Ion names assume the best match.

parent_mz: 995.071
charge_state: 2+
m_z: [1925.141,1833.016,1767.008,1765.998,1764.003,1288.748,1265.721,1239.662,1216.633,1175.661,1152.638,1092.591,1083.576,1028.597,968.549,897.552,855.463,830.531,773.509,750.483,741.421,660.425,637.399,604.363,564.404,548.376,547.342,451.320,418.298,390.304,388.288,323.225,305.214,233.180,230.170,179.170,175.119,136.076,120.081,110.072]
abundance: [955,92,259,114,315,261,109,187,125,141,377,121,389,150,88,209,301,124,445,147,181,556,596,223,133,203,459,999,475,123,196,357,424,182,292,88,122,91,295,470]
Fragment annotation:
- y1+ +K(tmtpro), 451.32
- y2+ +W, 637.40
- y3+ +I, 750.48
- y4+ +F, 897.55
- y7+ +GM(ox)D, 1216.63
- b1+ +(tmtpro)-L, 418.30
- b2+ +E, 547.34
- b3+ +L, 660.43
- b4+ +I, 773.51
- b5+ +G, 830.53
- b7+ +M(ox)D, 1092.59
- b8+ +F, 1239.66
- y7-CH4SO+, 1152.64
- y8-CH4SO+, 1265.72
- b7-CH4SO+, 1028.60
- b8-CH4SO+, 1175.66
- b9-CH4SO+, 1288.75
- a1+, 390.30
- imm(F), 120.08
- whole tag, 305.21
Proposed sequence: (tmtpro)-LELIGM(ox)DFIWK(tmtpro) (confident)
Modified residues: a TMTpro tag on the N-terminus, oxidation on M6 and a TMTpro tag on K11 | Chemical formula: C82[13C]14H151N15[15N]4O23S | Calculated mass: 1988.1302 Da | Protein's organism: Python bivittatus | Stretches of unproven order: M6-D7

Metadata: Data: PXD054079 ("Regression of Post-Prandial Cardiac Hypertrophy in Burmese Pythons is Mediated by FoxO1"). The analysed material came from Python bivittatus. Sample details: material: heart ventricle tissue; mixed: pooled feeding timepoints (TMT multiplex). The protein sample was treated with trypsin for digestion. Spectrometer: Q Exactive HF-X. The software merged each recognised isotope cluster into one peak at charge 1.